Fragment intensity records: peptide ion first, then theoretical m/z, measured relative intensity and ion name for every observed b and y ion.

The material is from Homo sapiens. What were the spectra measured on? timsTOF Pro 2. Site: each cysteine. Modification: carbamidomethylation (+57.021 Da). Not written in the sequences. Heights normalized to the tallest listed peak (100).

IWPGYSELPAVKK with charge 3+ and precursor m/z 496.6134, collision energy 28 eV
275.208 80 y2
300.171 73 b2
374.276 64 y3
445.313 53 y4
542.366 76 y5
594.835 84 y11^2
655.450 45 y6
687.874 83 y12^2
784.493 100 y7
833.383 64 b7
871.525 48 y8
1034.588 74 y9
1091.609 52 y10
1188.662 58 y11

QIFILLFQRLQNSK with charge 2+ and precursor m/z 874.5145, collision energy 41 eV
242.150 68 b2
348.188 97 y3
389.218 53 b3
476.246 57 y4
502.302 100 b4
589.330 79 y5
615.386 63 b5
728.471 50 b6
745.432 40 y6
873.490 60 y7
875.539 7 b7
1020.559 45 y8
1133.643 45 y9
1159.699 46 b9
1246.727 36 y10
1272.783 41 b10
1359.811 37 y11
1400.841 49 b11
1506.879 56 y12
1601.916 31 b13

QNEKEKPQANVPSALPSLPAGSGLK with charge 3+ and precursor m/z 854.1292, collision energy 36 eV
633.826 80 b11^2
647.872 90 y14^2
682.352 100 b12^2
817.928 86 b15^2
853.975 92 y18^2
854.437 41 b7
926.531 23 y10
1197.684 45 y13
1294.737 60 y14
1393.805 77 y15
1507.848 11 y16

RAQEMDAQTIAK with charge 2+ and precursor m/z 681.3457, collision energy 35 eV
218.150 88 y2
432.282 73 y4
616.287 95 b5
631.377 9 y6
731.314 71 b6
802.351 100 b7
930.410 8 b8
1031.458 69 b9
1144.542 30 b10
1205.583 59 y11
1215.579 45 b11

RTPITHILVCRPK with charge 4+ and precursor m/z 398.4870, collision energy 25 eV
353.703 84 b6^2
386.729 83 y6^2
400.267 60 y3
410.245 84 b7^2
443.271 100 y7^2
466.787 41 b8^2
468.293 64 b4
511.800 65 y8^2
560.297 84 y4
562.324 33 y9^2
569.341 44 b5
659.366 57 y5
706.399 31 b6
772.450 35 y6
885.534 53 y7
1022.593 65 y8